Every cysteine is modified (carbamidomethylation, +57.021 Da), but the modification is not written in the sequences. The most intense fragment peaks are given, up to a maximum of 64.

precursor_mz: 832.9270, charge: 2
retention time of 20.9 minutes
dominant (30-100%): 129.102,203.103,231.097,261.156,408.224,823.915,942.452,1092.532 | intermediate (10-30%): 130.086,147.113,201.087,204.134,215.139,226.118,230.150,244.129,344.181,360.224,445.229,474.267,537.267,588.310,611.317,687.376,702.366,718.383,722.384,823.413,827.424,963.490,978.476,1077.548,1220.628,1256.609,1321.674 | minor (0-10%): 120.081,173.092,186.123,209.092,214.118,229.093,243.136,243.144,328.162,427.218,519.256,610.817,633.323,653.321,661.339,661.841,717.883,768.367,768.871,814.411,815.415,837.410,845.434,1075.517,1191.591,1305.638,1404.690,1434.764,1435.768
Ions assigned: 231.097 (b2); 261.156 (y2); 129.102 (y1-H2O); 1092.532 (y9); 203.103 (a2); 344.181 (b3); 230.150 (int. TK); 147.113 (y1); 963.490 (y8); 1220.628 (y10); 588.310 (y5); 1321.674 (y11); 445.229 (b4); 244.129 (y2-NH3); 687.376 (y6); 130.086 (y1-NH3); 702.366 (b6); 215.139 (int. LT); 611.317 (y10^2+ iso1); 360.224 (y3); 1077.548 (b9); 474.267 (y4); 978.476 (b8); 718.383 (y12^2+ iso1); 661.841 (y11^2+ iso1); 717.883 (y12^2+); 610.817 (y10^2+); 328.162 (int. VNN); 229.093 (int. NN); 120.081 (imm F); 1305.638 (b11); 1404.690 (b12); 186.123 (int. VN-CO); 1435.768 (y12 iso1); 243.144 (y2-H2O); 214.118 (int. VN); 653.321 (b11^2+); 661.339 (y11^2+); 1191.591 (b10); 1434.764 (y12); 427.218 (b4-H2O); 243.136 (int. EL)
Peptide matches:
* TELTKEEFVNNVNK (prob. 0.99)
Mods: none
Chemical formula: C72H117N19O26
Monoisotopic mass: 1663.8417 Da
Mass error: -1.4 ppm
Intensity explained: 71%
Backbone bonds with an ion: 11 of 13
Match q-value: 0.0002
Neutral mass: 1663.839 Da
Residues the ladder does not order: T1-E2, E7-F8

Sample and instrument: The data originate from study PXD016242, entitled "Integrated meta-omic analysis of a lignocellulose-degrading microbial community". The protease used was trypsin. Run on Q Exactive, fragmented with HCD.